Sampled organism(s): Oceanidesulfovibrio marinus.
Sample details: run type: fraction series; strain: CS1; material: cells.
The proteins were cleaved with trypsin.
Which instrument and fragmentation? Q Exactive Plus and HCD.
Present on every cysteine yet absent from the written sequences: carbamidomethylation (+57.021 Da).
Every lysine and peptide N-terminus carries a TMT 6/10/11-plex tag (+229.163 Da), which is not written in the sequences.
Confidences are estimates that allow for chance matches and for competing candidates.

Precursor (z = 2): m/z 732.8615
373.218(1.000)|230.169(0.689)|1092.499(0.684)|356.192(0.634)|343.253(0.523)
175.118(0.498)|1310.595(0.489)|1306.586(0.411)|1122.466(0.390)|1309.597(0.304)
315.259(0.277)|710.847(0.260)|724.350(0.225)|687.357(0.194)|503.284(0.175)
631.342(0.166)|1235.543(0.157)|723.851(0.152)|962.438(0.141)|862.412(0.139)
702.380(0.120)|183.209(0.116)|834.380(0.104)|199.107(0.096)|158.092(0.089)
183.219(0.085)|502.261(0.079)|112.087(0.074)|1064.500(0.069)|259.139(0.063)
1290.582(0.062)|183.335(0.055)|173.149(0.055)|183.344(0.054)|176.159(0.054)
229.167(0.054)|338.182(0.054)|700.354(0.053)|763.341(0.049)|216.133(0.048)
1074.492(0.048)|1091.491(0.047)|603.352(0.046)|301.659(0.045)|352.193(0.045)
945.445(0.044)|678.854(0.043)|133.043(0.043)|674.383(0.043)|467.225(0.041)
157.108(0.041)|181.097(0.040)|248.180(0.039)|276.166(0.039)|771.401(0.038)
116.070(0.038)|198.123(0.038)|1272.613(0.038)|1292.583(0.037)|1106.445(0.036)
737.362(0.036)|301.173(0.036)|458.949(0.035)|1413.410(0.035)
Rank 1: LCQACTEPTR (99%)
Mods: only the fixed ones
Molecular formula: C56[13C]4H102N17[15N]O20S2
Theoretical neutral mass: 1463.7064 Da
Cleavages seen: 9 of 9
Taxon: Oceanidesulfovibrio marinus
Measured neutral mass: 1463.708 Da
Order not shown by the fragments: none
Interpreted peaks: 112.087 R-17 immonium, 133.043 C(cam) immonium, 157.108 y1-18, 158.092 y1-17, 175.118 y1, 181.097 internal PT-18, 199.107 internal PT, 230.169 tag ion, 259.139 y2-17, 276.166 y2, 315.259 a1, 343.253 b1, 356.192 y3-17, 373.218 y3, 502.261 y4, 503.284 b2, 603.352 a3, 631.342 b3, 674.383 a4, 702.380 b4, 723.851 prec-18^2+, 724.350 prec-17^2+, 763.341 y6, 834.380 y7, 862.412 b5, 945.445 b6-18, 962.438 y8, 1064.500 a7, 1074.492 b7-18, 1092.499 b7, 1122.466 y9